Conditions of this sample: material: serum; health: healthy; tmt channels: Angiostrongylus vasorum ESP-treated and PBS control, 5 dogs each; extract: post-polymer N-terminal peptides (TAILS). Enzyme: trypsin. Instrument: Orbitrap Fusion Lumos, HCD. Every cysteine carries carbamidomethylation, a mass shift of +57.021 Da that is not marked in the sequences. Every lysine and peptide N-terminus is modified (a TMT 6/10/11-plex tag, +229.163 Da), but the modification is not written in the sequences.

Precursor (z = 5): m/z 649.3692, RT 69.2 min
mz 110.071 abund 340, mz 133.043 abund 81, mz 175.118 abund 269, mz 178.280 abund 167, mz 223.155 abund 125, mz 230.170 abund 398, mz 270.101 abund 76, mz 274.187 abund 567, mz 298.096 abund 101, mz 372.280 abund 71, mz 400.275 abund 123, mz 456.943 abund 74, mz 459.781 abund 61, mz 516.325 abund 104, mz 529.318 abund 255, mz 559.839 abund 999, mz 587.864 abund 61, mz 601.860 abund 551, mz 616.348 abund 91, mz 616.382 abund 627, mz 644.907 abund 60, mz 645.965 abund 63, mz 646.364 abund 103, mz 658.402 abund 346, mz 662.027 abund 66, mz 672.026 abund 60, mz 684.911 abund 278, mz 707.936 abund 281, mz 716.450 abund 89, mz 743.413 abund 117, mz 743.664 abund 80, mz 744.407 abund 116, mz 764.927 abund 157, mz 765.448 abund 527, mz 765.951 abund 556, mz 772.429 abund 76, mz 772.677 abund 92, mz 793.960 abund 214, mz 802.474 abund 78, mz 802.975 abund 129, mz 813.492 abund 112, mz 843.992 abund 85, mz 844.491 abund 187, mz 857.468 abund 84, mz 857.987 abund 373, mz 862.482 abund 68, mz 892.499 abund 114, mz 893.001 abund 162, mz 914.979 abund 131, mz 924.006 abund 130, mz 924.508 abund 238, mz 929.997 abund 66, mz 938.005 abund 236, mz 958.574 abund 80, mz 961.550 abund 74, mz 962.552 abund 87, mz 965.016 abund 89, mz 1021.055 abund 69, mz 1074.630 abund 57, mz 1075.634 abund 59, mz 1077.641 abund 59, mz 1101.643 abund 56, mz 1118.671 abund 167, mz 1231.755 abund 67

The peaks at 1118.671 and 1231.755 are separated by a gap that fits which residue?
Peak-to-peak difference 113.084; matches leucine or isoleucine (L/I), residue mass 113.084.

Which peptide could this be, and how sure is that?
GLESQTKLVDGQCHISLSKAEVR, almost certain, 99%

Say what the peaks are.
mz,ion
110.071,immonium H
133.043,immonium C(cam)
175.118,y1
230.170,tag ion
270.101,internal CH-CO
274.187,y2
298.096,internal CH
372.280,a2
400.275,b2
456.943,y10³⁺
459.781,y6²⁺
516.325,y7²⁺
529.318,b3
559.839,y8²⁺
601.860,b7²⁺
616.348,b4
616.382,y9²⁺
645.965,prec-NH3⁵⁺
658.402,b8²⁺
684.911,y10²⁺
707.936,b9²⁺
744.407,b5
764.927,y11²⁺
765.448,b10²⁺
765.951,b10²⁺ isotope
793.960,b11²⁺
857.468,y13²⁺
857.987,b12²⁺
914.979,y14²⁺
938.005,b13²⁺
1021.055,y16²⁺
1101.643,y8-NH3
1118.671,y8
1231.755,y9

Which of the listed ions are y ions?
y1, y2, y6, y7, y8, y9, y10, y11, y13, y14 and y16.